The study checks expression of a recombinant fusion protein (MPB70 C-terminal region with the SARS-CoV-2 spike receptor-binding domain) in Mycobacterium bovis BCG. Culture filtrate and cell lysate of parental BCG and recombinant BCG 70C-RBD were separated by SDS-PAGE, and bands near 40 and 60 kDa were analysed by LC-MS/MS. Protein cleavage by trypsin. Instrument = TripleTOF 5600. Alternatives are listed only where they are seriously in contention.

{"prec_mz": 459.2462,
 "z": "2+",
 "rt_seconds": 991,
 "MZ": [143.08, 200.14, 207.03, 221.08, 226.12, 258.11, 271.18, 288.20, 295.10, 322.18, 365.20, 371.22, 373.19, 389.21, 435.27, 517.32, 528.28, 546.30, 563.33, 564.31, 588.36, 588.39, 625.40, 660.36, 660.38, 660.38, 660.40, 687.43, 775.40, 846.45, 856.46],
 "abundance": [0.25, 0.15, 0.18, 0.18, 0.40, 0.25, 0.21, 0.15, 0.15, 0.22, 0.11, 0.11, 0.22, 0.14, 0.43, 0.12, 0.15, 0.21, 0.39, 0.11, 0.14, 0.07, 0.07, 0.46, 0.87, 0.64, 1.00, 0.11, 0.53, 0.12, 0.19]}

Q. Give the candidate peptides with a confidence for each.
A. AADPQFLR (99%)

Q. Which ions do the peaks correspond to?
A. {"226.12": "internal PQ", "258.11": "b3+", "271.18": "y2-NH3+", "288.20": "y2+", "322.18": "y5-NH3++", "373.19": "internal PQF", "389.21": "internal QFL", "435.27": "y3+", "546.30": "y4-NH3+", "563.33": "y4+", "660.38": "y5+", "775.40": "y6+", "846.45": "y7+"}

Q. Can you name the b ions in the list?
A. b3.

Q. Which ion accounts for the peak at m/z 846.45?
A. m/z 846.45 is labelled y7+, which refers to the last 7 residues (ADPQFLR), charge 1+.

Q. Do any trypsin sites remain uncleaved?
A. No.